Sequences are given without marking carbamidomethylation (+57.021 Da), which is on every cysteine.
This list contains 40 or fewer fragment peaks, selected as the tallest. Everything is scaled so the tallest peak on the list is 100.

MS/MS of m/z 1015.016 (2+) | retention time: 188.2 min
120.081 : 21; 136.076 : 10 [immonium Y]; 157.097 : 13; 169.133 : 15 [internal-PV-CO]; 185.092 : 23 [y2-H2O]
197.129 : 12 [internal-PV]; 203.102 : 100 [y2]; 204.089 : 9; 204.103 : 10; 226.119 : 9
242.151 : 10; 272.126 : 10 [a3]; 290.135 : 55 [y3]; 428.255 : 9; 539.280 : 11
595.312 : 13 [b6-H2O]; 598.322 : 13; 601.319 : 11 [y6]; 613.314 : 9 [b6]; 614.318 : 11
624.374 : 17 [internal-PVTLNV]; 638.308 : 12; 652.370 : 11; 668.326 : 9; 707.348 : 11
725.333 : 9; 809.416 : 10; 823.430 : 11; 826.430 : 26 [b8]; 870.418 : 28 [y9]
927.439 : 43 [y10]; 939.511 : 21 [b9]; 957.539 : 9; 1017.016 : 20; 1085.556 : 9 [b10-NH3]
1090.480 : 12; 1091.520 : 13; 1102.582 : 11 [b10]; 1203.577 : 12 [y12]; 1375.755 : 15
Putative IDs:
  SDPVTLNVLYGPDGPTISPS, 90%
Modified residues: none
Chemical formula: C90H141N21O32
Matched intensity: 62%
Bonds covered: 8 of 19
Observed mass: 2028.017 Da

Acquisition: Sample from Homo sapiens. Recorded for this sample: material: breast tumour tissue (FFPE) spiked with super-SILAC mix. Fragmented by HCD.